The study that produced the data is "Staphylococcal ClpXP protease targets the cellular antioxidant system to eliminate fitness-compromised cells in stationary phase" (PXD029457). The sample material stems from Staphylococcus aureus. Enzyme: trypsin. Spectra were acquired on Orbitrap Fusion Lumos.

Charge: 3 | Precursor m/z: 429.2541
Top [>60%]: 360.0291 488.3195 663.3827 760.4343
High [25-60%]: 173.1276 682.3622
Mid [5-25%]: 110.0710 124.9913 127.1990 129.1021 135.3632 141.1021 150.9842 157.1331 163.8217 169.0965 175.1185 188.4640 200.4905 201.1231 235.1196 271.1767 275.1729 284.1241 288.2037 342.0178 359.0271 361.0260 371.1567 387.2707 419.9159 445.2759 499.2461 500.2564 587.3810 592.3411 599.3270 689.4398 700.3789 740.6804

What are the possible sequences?
KPGESVTVTVIR - 99%

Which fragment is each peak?
175.1185 -> y1+; 271.1767 -> y2-NH3+; 284.1241 -> internal-PGE; 288.2037 -> y2+; 371.1567 -> internal-PGES; 387.2707 -> y3+; 488.3195 -> y4+; 499.2461 -> b5+; 587.3810 -> y5+

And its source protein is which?
Serine protease HtrA-like (degP, A0A811I6S9), residues 375 to 386; number of other genes with the same peptide: 5.

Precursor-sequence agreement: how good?
The expected m/z is 429.2540, making the error +0.2 ppm.